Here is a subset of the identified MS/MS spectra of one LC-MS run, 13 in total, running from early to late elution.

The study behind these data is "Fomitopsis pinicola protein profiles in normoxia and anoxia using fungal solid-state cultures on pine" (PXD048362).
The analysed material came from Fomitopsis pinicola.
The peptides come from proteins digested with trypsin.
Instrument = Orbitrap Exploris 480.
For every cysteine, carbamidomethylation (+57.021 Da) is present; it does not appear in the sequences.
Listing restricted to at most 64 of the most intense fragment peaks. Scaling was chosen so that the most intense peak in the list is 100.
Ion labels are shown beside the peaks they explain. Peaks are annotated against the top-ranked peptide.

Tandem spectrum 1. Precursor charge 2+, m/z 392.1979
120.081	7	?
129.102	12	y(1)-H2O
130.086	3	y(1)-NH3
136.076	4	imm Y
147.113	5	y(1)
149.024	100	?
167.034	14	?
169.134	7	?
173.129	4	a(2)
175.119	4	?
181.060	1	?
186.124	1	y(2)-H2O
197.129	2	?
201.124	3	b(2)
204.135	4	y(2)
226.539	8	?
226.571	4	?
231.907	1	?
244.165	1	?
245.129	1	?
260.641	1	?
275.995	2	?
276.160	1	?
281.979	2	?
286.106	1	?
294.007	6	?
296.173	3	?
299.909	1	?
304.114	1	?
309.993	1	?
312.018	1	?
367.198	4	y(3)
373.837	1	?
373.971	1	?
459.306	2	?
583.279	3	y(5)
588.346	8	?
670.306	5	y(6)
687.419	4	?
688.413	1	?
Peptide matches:
1) LSTDYGK, 90%
Modifications: none
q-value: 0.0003

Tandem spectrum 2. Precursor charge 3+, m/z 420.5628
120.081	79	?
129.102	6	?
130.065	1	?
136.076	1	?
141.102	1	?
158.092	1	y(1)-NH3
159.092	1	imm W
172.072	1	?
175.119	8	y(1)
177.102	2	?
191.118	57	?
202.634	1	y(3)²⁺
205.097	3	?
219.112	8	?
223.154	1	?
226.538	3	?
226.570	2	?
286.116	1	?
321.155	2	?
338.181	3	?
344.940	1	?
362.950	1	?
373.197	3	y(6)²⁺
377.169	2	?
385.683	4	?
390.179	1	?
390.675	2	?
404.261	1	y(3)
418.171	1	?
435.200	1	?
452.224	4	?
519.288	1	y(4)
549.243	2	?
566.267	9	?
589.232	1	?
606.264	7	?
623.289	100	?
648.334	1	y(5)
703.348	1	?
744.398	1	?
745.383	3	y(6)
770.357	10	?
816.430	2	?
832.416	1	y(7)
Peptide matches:
1) KIWSPEDTKR, 90%
Modifications: none
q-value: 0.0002
Probably mixed in: AFGNNYR (2+), giving b(2) 219.112, y(2) 338.181, b(4) 390.179, y(3) 452.224, y(4) 566.267, y(5) 623.289, y(6) 770.357

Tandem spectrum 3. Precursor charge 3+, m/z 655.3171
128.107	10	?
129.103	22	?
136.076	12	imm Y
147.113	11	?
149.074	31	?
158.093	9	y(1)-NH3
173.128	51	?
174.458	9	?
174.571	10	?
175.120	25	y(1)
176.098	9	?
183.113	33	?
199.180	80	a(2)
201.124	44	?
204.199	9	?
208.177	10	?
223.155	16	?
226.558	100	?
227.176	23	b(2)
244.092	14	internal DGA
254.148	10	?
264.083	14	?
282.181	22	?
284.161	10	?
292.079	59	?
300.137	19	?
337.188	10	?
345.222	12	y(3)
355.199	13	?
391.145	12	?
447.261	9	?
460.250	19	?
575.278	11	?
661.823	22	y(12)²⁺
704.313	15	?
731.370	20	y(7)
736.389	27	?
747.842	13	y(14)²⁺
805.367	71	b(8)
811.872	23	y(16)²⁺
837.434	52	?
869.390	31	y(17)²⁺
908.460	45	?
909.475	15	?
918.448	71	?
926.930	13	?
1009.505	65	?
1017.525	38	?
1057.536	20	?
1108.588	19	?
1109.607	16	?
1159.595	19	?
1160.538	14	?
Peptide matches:
1) LLDGAGDYGNEKEAGEGLR, 90%
Modifications: none
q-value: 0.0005
Probably mixed in: MCVITEDGVER (2+), giving b(2) 292.079, b(3) 391.145, y(4) 460.250, y(5) 575.278, y(8) 918.448, y(9) 1017.525

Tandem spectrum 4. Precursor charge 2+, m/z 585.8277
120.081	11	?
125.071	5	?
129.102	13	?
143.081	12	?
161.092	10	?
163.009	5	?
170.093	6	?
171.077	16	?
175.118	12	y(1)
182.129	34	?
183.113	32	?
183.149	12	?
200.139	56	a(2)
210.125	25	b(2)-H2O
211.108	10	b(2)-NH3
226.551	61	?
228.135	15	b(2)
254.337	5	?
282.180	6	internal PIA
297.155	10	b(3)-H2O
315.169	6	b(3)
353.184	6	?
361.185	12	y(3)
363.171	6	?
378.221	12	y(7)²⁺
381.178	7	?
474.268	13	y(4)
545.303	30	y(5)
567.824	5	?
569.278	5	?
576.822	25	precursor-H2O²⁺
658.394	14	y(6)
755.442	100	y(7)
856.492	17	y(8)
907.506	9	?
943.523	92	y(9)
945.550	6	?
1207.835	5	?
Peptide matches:
1) QVSTPIALGER, 99%
Modifications: none
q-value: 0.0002

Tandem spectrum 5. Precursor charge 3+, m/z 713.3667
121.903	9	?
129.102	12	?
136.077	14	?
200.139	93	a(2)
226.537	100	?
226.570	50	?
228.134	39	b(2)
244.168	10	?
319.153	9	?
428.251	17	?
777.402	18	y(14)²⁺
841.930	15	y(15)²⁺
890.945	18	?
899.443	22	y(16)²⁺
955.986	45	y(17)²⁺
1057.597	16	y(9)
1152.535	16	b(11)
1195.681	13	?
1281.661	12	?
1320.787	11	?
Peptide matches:
1) NILDESNASHAEVLNDIKR, 90%
Modifications: none
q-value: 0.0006

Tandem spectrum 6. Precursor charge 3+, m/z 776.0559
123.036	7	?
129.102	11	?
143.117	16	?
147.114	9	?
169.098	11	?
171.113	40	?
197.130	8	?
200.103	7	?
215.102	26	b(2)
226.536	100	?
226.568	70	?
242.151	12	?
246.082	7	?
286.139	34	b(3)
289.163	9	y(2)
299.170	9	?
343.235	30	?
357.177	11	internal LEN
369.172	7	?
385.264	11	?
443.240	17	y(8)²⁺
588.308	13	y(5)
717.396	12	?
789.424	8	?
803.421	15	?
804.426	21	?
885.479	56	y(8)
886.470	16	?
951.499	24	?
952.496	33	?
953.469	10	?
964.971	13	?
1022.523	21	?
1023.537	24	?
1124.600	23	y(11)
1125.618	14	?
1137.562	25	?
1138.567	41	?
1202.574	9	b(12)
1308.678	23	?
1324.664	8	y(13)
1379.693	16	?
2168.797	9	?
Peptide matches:
1) VDALSDADSKAEPAAPSIGLENR, 90%
Modifications: none
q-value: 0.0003

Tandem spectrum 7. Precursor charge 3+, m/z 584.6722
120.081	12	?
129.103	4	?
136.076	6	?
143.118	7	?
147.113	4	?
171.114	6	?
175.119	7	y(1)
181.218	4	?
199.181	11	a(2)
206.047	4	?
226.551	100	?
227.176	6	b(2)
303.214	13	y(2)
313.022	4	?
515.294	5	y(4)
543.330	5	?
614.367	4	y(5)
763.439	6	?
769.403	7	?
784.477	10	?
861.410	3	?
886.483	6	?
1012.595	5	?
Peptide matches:
1) ILSEQGINIGIVPDKR, 90%
Modifications: none
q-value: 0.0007

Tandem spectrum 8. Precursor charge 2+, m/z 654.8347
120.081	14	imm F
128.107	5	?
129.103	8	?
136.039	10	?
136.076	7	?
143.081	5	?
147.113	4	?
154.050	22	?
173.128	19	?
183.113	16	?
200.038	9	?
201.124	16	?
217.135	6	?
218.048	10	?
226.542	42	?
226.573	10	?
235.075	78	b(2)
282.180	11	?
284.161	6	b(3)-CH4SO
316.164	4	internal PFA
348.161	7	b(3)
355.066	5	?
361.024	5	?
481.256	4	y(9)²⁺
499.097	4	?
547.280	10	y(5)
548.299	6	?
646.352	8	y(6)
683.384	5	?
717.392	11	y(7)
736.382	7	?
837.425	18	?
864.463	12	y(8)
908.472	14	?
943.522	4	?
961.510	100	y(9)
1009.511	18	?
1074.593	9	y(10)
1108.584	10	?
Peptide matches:
1) SM(+15.99)IPFAVVGSER, 99%
Modifications: oxidation on M2
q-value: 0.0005

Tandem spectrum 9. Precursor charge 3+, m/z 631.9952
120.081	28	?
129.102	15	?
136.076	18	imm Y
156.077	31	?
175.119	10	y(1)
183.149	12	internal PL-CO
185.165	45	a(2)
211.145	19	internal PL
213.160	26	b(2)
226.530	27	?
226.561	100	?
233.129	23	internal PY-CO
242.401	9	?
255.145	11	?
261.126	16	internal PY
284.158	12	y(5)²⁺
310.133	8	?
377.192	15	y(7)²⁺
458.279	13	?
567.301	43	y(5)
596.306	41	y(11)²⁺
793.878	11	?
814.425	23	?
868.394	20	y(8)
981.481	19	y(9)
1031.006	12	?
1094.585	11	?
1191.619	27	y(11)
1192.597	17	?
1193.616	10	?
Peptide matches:
1) VIETPYPLIDADPHASR, 90%
Modifications: none
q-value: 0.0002

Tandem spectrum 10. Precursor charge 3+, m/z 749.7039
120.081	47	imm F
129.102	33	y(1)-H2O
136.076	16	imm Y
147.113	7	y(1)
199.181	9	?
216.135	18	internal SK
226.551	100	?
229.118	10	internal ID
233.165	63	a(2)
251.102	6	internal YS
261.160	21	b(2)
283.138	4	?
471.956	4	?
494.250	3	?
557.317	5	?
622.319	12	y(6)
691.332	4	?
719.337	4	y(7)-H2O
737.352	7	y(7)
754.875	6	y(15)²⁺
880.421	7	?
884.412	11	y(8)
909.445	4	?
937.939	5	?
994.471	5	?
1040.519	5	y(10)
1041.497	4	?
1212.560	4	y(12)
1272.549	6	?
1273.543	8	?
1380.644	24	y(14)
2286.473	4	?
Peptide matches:
1) FIIDYSKPAGDGVFDGAAFEK, 90%
Modifications: none
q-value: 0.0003

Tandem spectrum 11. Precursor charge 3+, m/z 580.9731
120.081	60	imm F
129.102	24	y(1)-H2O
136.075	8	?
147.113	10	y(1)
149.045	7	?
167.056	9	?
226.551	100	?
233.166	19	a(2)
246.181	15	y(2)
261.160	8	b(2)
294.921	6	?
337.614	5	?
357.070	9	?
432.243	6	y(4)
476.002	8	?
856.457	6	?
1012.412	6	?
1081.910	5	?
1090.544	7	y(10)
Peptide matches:
1) FLDFKESTDLIADVK, 90%
Modifications: none
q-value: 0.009

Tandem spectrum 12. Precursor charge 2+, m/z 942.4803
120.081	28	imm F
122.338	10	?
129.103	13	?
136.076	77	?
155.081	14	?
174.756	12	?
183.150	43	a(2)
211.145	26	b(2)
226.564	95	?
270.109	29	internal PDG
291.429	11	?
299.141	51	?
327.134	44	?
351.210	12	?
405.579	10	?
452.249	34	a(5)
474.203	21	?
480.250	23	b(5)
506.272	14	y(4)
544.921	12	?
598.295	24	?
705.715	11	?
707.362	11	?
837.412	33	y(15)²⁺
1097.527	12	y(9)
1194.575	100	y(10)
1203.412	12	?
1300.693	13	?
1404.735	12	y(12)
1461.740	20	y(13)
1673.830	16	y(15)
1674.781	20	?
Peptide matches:
1) PLPDGPLPSFDELPSFR, 90%
Modifications: none
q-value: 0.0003

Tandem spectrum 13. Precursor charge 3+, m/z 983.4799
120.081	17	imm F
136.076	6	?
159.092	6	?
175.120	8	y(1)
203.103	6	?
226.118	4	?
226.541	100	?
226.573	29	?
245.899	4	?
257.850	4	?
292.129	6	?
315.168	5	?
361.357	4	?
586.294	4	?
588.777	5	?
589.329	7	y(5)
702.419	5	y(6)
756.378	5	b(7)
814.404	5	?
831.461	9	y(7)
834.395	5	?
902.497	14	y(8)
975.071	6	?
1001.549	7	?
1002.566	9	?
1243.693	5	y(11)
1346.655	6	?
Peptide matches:
1) LEEGVDIGDEGVEESFEIVAEISEVVR, 90%
Modifications: none
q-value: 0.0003